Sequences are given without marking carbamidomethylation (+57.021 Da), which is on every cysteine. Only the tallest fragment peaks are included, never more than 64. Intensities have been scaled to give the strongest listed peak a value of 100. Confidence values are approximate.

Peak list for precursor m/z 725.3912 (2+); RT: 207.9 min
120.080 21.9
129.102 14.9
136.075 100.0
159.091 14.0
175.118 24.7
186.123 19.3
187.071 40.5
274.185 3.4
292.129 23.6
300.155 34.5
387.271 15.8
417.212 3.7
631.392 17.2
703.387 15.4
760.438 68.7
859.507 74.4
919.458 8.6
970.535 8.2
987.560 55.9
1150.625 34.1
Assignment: EGLYQVEMILVR [0.70]; alternatively EGLYQVEMLLVR [0.30]
The sequence fits with Ile and with Leu.
Matched peaks for the first candidate: y(1) (175.118); y(2) (274.185); y(3) (387.271); y(5) (631.392); y(6) (760.438); y(7) (859.507); y(8) (987.560); y(9) (1150.625); b(2) (187.071); b(3) (300.155); y(8)-NH3 (970.535); internal YQ (292.129); imm. Y (136.075)

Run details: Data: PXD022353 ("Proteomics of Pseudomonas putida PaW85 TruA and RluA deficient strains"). The analysed material came from Pseudomonas putida KT2440. Peptides were produced with trypsin as the protease. Note that the instrument was LTQ Orbitrap XL.